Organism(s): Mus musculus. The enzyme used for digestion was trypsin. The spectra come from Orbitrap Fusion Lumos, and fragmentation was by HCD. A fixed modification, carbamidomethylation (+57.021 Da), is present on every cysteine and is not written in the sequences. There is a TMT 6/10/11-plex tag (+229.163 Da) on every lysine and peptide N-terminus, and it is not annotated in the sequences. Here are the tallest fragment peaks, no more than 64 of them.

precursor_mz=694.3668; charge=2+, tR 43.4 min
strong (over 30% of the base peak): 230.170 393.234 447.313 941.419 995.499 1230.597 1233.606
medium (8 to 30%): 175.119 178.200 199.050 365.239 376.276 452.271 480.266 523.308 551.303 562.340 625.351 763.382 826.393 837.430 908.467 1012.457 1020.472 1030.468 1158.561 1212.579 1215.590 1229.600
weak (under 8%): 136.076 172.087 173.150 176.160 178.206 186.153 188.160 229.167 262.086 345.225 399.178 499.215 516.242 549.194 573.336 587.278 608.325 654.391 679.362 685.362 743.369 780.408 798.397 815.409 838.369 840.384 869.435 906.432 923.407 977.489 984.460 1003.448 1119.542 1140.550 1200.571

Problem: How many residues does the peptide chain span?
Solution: A total of 8 residues.

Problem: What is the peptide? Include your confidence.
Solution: YSAGW(diox)DAK
Conf.: 90%

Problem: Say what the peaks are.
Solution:
immonium Y: 136.076
whole tag: 230.170
a1: 365.239
y1: 376.276
b1: 393.234
y2: 447.313
a2: 452.271
b2: 480.266
a3: 523.308
b3: 551.303
y3: 562.340
b4: 608.325
precursor-H2O++: 685.362
y4-NH3: 763.382
y4: 780.408
a5: 798.397
b5: 826.393
y5: 837.430
y6: 908.467
b6-H2O: 923.407
b6: 941.419
y7-H2O: 977.489
a7: 984.460
y7: 995.499
b7: 1012.457

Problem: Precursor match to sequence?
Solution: That is an error of +0.4 ppm, since the calculated m/z is 694.3665.

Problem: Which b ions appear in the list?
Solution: b1, b2, b3, b4, b5, b6 and b7.